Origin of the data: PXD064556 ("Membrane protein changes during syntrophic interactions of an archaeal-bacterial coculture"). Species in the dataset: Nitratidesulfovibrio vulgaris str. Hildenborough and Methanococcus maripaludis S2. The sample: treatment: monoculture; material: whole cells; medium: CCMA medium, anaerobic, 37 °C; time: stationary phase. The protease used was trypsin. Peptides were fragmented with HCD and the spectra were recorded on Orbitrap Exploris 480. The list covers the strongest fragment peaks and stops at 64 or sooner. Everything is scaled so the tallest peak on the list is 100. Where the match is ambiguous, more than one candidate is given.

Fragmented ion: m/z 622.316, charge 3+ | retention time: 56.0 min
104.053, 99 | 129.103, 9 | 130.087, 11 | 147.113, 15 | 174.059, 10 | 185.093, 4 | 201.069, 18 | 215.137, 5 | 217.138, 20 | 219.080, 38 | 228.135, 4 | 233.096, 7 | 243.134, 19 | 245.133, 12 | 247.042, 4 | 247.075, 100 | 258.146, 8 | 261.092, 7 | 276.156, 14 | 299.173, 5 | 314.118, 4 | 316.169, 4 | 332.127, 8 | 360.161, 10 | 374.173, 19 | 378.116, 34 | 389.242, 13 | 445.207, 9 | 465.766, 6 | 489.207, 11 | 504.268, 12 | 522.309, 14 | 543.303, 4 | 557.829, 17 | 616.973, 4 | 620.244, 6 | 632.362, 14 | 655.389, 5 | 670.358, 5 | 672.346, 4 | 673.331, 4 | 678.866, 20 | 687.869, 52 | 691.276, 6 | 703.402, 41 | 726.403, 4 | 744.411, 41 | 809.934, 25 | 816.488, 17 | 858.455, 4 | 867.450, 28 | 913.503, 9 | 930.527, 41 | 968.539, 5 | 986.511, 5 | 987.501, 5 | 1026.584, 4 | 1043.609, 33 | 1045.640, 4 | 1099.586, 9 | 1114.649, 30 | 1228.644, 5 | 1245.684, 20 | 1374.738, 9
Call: MDMLEMALNIAKDIEK (prob. 0.99)
Elemental formula: C79H137N19O26S3
Intensity explained: 87%
Bond coverage: 15 of 15
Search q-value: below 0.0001
Species: Methanococcus maripaludis
Stretches of unproven order: none
Annotation:
b2: 247.075
immonium M: 104.053
y12++: 687.869
y8: 930.527
y6: 703.402
y13++: 744.411
a2: 219.080
b3: 378.116
y9: 1043.609
y10: 1114.649
y15++: 867.450
y14++: 809.934
y11: 1245.684
y12-H2O++: 678.866
int. ML-CO: 217.138
int. LE: 243.134
int. MLE: 374.173
y7: 816.488
y10++: 557.829
y1: 147.113
y5: 632.362
y2: 276.156
y9++: 522.309
y3: 389.242
int. ML: 245.133
y4: 504.268
y1-NH3: 130.087
int. DML: 360.161
y1-H2O: 129.103
y8-NH3: 913.503
y12: 1374.738
y2-H2O: 258.146
int. EMA: 332.127
int. EM-CO: 233.096
int. EM: 261.092
b5: 620.244
y8++: 465.766
int. ALN: 299.173
y9-NH3: 1026.584
int. MAL: 316.169
int. EMA-H2O: 314.118
int. LN: 228.135